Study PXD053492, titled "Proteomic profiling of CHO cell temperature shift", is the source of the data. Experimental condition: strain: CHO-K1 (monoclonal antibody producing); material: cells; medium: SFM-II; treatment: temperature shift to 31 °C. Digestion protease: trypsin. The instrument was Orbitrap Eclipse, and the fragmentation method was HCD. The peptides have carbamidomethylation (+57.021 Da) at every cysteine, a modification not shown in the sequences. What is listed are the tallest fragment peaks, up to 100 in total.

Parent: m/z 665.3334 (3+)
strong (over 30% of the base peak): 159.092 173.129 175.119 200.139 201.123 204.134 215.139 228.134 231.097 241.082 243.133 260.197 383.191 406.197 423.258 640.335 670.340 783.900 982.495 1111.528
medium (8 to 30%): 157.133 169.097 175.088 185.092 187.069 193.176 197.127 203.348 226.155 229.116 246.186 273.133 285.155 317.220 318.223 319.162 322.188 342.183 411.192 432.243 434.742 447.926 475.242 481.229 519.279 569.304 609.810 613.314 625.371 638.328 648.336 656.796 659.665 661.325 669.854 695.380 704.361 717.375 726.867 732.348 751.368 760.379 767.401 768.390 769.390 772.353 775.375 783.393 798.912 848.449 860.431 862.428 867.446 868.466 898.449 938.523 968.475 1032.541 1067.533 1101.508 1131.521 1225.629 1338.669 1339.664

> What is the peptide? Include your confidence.
EEGLNLNLEDVQAHDLGK
Estimated confidence: very strong
Also possible: none in contention

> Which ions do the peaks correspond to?
m/z 241.082: b2-H2O
m/z 1111.528: y10
m/z 982.495: y9
m/z 204.134: y2
m/z 231.097: a2
m/z 640.335: y6
m/z 569.304: y5
m/z 717.375: y13-H2O²⁺
m/z 285.155: y5²⁺
m/z 659.665: precursor-NH3³⁺
m/z 868.466: y16²⁺
m/z 783.393: y14²⁺
m/z 1339.664: y12 M+1
m/z 751.368: y7-NH3
m/z 317.220: y3
m/z 661.325: y12-NH3²⁺
m/z 432.243: y4
m/z 768.390: y7
m/z 1338.669: y12
m/z 411.192: b4-H2O

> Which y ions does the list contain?
y2, y3, y4, y5, y6, y7, y9, y10, y12, y14 and y16.

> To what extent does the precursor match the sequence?
Error +1.6 ppm vs. calculated m/z 665.3324.

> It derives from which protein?
60 kDa heat shock protein, mitochondrial (HSPD1, P18687), residues 327 to 344 (shared; other genes: 2).